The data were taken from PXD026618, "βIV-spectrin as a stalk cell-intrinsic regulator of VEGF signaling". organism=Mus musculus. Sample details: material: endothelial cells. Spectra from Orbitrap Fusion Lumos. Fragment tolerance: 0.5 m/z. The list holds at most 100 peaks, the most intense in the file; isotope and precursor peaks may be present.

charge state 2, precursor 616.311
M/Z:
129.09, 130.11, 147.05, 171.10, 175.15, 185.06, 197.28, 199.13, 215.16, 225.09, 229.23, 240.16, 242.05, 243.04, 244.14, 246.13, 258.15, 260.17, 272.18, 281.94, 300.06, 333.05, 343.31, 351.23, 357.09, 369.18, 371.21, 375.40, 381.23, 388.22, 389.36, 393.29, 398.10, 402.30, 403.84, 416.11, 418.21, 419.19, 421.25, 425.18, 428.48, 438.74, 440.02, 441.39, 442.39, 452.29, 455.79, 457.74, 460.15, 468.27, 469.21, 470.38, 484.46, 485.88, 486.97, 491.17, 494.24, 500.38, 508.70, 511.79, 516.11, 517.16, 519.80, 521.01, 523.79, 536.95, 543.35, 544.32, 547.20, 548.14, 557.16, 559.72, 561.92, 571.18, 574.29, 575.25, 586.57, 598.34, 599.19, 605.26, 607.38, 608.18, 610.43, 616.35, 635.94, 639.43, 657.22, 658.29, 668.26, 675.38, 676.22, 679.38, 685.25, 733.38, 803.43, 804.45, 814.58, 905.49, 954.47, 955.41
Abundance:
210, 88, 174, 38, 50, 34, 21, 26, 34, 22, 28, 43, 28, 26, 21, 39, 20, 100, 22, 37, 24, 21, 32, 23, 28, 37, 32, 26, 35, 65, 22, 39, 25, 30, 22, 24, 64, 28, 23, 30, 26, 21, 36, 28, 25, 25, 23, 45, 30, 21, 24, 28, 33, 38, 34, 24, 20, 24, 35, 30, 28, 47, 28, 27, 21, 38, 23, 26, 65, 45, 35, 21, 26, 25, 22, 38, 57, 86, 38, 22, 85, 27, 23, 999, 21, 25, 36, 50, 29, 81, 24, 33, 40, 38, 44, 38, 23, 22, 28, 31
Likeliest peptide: (-17.03)-QSTEKQEGTLK
Chance of being right: 99%
Molecular formula: C51H86N14O21 | Intensity explained: 23% | Cleavages seen: 8 of 10 | Protein's organism: Mus musculus
Explained peaks: 129.09: y1-H2O | 147.05: y1 | 171.10: a2 | 199.13: b2 | 260.17: y2 | 300.06: b3 | 418.21: y4 | 547.20: y5 | 557.16: b5 | 607.38: prec-H2O++ | 658.29: y6-NH3 | 668.26: b6-NH3 | 675.38: y6 | 676.22: y6 iso1 | 685.25: b6 | 803.43: y7